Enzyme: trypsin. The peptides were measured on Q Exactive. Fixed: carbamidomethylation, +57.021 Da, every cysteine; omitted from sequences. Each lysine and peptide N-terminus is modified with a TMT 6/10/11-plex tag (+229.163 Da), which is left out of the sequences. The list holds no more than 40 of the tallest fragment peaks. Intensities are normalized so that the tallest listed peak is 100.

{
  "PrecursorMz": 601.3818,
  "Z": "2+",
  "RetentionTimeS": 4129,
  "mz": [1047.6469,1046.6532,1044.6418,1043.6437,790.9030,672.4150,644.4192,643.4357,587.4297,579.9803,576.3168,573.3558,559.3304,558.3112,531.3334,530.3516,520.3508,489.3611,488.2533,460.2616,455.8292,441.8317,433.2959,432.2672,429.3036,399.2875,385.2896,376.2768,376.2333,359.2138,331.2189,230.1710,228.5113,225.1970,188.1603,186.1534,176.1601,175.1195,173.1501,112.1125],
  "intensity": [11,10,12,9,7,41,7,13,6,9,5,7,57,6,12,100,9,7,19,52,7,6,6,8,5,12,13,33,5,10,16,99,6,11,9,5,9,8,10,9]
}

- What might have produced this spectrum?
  {"TEVIPGK": 0.99}

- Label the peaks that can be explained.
  230.1710 = tag ion, 331.2189 = b1, 376.2768 = y1, 432.2672 = a2, 433.2959 = y2, 460.2616 = b2, 530.3516 = y3, 531.3334 = a3, 559.3304 = b3, 643.4357 = y4, 644.4192 = a4, 672.4150 = b4

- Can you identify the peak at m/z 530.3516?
  Ion: y3. m/z: 530.3516. Corresponds to the last 3 residues (PGK), charge 1+.

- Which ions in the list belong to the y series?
  y1, y2, y3 and y4.

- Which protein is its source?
  Endopolyphosphatase (PPN1, Q04119), residues 268 to 274.